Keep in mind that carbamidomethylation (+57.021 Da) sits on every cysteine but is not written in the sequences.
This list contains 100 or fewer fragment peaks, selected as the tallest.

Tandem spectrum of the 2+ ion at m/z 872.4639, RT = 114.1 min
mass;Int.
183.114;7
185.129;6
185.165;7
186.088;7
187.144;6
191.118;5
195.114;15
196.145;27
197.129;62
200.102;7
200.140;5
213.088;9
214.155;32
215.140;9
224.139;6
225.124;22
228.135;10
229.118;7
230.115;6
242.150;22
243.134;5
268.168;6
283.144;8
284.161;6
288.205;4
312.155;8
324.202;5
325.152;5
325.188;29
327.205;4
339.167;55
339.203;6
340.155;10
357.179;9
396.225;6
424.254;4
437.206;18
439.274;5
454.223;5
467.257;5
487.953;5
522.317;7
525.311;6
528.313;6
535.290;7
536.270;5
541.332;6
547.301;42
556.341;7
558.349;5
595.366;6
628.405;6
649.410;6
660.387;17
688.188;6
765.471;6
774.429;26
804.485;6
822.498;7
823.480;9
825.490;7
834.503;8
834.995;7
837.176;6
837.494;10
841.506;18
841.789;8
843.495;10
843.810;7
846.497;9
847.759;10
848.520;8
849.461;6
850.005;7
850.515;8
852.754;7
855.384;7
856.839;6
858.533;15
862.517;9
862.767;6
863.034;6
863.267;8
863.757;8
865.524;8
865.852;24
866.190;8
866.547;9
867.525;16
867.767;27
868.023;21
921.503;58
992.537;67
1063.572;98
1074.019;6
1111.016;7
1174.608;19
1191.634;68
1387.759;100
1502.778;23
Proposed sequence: QLDPVQAAFNIGAMIR - 99%
Molecular formula: C77H126N22O22S
Calculated monoisotopic mass: 1742.9138 Da
Precursor mass error: -0.3 ppm
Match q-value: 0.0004
Precursor neutral mass: 1742.913 Da
Peptide ends: one end was not made by the enzyme
Order taken from the database: Q1-L2, G12-M14, I15-R16
Ions assigned:
int(PV)	197.129
int(QA)	200.102
int(VQ-CO)	200.140
int(DP)	213.088
a2	214.155
b2-H2O	224.139
b2-NH3	225.124
int(VQ)	228.135
int(LD)	229.118
b2	242.150
y2	288.205
int(DPV)	312.155
int(PVQ)	325.188
b3-H2O	339.167
b3-NH3	340.155
b3	357.179
int(PVQA)	396.225
b4-NH3	437.206
b4	454.223
b5-H2O	535.290
b5-NH3	536.270
y5	547.301
y6	660.387
y7	774.429
y8	921.503
y9	992.537
y10	1063.572
y11-NH3	1174.608
y11	1191.634
y13	1387.759
y14	1502.778

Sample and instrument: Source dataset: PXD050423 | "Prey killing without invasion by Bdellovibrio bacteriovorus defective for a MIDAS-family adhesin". The enzyme used for digestion was trypsin. For these measurements the instrument was Q Exactive and fragmentation was done by HCD.